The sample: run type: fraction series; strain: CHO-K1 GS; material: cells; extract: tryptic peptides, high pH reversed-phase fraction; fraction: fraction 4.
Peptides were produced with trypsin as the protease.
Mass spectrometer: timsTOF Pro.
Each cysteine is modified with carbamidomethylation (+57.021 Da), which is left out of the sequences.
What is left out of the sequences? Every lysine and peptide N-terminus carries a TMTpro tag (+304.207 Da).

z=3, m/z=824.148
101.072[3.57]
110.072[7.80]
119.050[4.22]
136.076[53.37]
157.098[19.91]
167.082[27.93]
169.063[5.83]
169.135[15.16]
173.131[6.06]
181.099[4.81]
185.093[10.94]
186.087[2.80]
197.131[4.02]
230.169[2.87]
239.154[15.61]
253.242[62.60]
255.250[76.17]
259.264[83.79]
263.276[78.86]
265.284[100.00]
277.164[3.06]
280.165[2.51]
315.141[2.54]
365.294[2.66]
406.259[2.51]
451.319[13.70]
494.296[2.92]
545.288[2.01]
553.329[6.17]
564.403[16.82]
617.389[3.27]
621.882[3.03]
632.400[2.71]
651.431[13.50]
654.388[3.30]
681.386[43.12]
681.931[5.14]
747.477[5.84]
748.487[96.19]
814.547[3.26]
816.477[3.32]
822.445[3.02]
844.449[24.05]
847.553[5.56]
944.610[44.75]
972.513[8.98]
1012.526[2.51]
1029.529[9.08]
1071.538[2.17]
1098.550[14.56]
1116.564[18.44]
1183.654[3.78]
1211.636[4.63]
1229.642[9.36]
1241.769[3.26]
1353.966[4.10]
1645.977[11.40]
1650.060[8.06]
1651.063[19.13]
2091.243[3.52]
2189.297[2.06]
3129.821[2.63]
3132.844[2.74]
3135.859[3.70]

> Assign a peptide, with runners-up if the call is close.
#1 TFQYQGSLPSLPVPSLK	99%

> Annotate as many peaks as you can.
101.07: imm Q; 136.08: imm Y; 406.26: b1; 451.32: y1; 494.30: PSLPV internal; 553.33: b2; 564.40: y2; 651.43: y3; 681.39: b3; 748.49: y4; 844.45: b4; 847.55: y5; 944.61: y6; 972.51: b5; 1029.53: b6; 1098.55: b7-H2O; 1116.56: b7; 1211.64: b8-H2O; 1229.64: b8; 1241.77: y9